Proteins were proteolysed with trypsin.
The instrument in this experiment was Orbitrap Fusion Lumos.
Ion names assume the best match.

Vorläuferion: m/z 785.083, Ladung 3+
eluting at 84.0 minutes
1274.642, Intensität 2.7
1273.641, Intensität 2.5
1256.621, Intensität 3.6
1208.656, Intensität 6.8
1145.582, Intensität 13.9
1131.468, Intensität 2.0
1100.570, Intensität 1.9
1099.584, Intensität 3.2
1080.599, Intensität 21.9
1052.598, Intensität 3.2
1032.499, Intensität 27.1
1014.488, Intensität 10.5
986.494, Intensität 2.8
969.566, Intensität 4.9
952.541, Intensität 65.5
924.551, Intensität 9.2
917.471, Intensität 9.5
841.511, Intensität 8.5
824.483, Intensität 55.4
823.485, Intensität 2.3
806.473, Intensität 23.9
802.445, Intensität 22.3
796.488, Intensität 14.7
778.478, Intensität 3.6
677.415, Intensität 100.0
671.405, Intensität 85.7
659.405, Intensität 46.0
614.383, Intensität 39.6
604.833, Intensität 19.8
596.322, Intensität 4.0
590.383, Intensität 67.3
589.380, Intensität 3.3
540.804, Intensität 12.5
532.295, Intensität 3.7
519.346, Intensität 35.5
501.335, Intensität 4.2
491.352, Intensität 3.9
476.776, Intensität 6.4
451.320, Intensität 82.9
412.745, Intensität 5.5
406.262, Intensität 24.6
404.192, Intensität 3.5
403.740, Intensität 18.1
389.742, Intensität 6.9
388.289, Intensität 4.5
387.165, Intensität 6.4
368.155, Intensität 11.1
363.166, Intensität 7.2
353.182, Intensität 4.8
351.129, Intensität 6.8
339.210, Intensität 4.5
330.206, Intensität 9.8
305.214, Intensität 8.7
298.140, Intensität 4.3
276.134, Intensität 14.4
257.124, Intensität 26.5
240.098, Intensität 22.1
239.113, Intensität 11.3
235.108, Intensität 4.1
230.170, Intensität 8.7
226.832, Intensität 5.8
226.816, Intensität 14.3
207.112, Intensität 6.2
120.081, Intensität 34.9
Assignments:
mz,ion
120.081,Imm-F
207.112,internal-SF-CO
235.108,internal-SF
257.124,internal-QQ
276.134,internal-FQ
305.214,intact tag
363.166,internal-SFQ
404.192,internal-FQQ
406.262,b1
451.320,y1
491.352,a2
501.335,b2-H2O
519.346,b2
590.383,b3
614.383,y2
659.405,b4-H2O
671.405,y3
677.415,b4
796.488,a5
802.445,y4
806.473,b5-H2O
824.483,b5
917.471,y5
924.551,a6
952.541,b6
1014.488,y6-H2O
1032.499,y6
1080.599,b7
1145.582,y7
1208.656,b8
1256.621,y8-NH3
1273.641,y8
1274.642,y8 iso1
First choice: (+304.21)-TIASFQQQLS(+27.99)DMGYK(+304.21)
Estimated confidence: good, 90%
Formula: C92[13C]14H167N21[15N]4O32S
Explained intensity: 80%
Order not shown by the fragments: none